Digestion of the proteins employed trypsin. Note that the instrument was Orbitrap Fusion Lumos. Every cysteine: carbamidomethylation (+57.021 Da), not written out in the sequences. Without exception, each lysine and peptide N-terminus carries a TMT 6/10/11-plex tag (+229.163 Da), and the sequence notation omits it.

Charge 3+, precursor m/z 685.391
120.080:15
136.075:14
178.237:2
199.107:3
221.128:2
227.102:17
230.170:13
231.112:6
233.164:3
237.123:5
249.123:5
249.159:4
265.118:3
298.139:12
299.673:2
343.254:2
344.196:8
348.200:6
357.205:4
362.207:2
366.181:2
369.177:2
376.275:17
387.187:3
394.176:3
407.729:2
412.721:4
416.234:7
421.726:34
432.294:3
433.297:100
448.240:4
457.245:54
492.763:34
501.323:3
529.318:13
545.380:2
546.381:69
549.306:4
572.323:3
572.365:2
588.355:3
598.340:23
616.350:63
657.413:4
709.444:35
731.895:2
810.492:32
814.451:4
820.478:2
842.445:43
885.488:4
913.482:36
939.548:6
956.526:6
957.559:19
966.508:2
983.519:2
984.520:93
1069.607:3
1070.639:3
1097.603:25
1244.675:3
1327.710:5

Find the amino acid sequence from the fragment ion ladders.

Given a precursor m/z of 685.391 and a charge of 3+, the neutral mass equals 2053.151 Da.

y ladder from the C-terminus, baseline water + proton = 19.018:
y1 376.275: +357.257 = K(+229.16)
y2 433.297: +57.022 = G
y3 546.381: +113.084 = L/I
y4 709.444: +163.063 = Y
y5 810.492: +101.048 = T
y6 957.559: +147.067 = F
y7 1070.639: +113.080 = L/I
The whole peptide (MH+) lies 983.52 above the last y ion, matching an open gap

Starting from a proton (1.007), the b series reads from the N-terminus:
b(n) 416.234: +415.227 = maybe W, or A + D, or E + G, after taking off the terminal +229.16; order not shown
b(n) 529.318: +113.084 = L/I
b(n) 616.350: +87.032 = S
b(n) 842.445: +226.095 = maybe E + P; order not shown
b(n) 913.482: +71.037 = A
b(n) 984.520: +71.038 = A
b(n) 1097.603: +113.083 = L/I
b(n) 1244.675: +147.072 = F

From these steps alone: (415.227 Da)LS(226.095 Da)AALFTYLGK. Read L as L or I.

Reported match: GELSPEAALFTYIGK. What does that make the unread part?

The gap of 415.227 is [+229.1629]-GE, calculated 415.227.
The gap of 226.095 is PE, calculated 226.095.
Its calculated mass is 2053.150 Da, and the precursor gives 2053.151.

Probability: 0.99
Matched peaks:
y2: 433.297
b8: 984.520
y3: 546.381
b4: 616.350
b6: 842.445
b7: 913.482
y4: 709.444
y5: 810.492
b9: 1097.603
b4-H2O: 598.340
y6: 957.559
int PE: 227.102
y1: 376.275
immonium F: 120.080
immonium Y: 136.075
intact tag: 230.170
b3: 529.318
int PEA: 298.139
int LFT-H2O: 344.196
b2: 416.234
a8: 956.526
int FT-H2O: 231.112
y6-H2O: 939.548
int FT: 249.123
b11-H2O: 1327.710
int TY-CO: 237.123
a7: 885.488
a6: 814.451
int PE-CO: 199.107
a4: 588.355
b10: 1244.675
int TY: 265.118
a9: 1069.607
a3: 501.323
y7: 1070.639
int PEAA: 369.177
b8-H2O: 966.508
int FT-CO: 221.128
int LFT: 362.207